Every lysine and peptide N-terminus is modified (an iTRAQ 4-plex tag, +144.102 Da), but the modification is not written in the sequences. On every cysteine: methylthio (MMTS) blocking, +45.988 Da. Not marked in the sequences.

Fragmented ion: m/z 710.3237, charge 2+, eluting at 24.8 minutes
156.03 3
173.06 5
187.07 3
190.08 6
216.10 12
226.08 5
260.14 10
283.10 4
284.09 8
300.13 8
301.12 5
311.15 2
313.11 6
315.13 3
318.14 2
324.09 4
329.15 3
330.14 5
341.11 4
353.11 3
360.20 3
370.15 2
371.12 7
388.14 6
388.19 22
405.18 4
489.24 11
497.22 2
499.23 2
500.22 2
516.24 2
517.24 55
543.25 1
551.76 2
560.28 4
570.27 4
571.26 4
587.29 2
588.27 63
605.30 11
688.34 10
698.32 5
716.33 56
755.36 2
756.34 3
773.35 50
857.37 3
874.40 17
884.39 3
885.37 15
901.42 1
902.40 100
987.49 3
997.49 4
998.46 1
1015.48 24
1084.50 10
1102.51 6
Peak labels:
m/z 190.08: y2
m/z 318.14: y3
m/z 405.18: y4
m/z 260.14: b1
m/z 388.19: b2
m/z 517.24: b3
m/z 588.27: b4
m/z 716.33: b5
m/z 773.35: b6
m/z 902.40: b7
m/z 1015.48: b8
m/z 1102.51: b9
m/z 173.06: y2-NH3
m/z 301.12: y3-NH3
m/z 388.14: y4-NH3
m/z 499.23: b3-H2O
m/z 500.22: b3-NH3
m/z 570.27: b4-H2O
m/z 571.26: b4-NH3
m/z 698.32: b5-H2O
m/z 756.34: b6-NH3
m/z 884.39: b7-H2O
m/z 885.37: b7-NH3
m/z 997.49: b8-H2O
m/z 998.46: b8-NH3
m/z 1084.50: b9-H2O
m/z 360.20: a2
m/z 489.24: a3
m/z 560.28: a4
m/z 688.34: a5
m/z 874.40: a7
m/z 987.49: a8
m/z 187.07: int. GE
m/z 216.10: int. SQ
m/z 315.13: int. QGE
m/z 329.15: int. QEA
m/z 330.14: int. SQN
Top candidate: DQEAQGEISQNG
Confidence: high, 99%
Modifications: only the fixed ones | Molecular formula: C53[13C]3H90N17[15N]O25 | Mass error: -4.7 ppm | Bond coverage: 10 of 11 | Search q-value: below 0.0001 | Protein match: Uncharacterized protein (DN052_09060, A0A2W1KDM8) | Location: 126-137 | Protein's organism: Acidithiobacillus ferrooxidans | Order not fixed by the main ion series: N11-G12

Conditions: The origin of the sample is Acidithiobacillus ferrooxidans ATCC 53993. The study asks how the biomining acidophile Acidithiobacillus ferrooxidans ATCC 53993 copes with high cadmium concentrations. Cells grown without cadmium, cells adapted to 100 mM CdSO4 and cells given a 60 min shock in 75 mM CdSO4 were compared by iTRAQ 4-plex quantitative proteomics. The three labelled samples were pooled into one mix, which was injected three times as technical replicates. The sample: strain: ATCC 53993; material: cells; itraq mix: control (114), adapted to 100 mM CdSO4 (115), 60 min shock in 75 mM CdSO4 (116). The digesting enzyme was trypsin. Mass spectrometer used: TripleTOF 5600.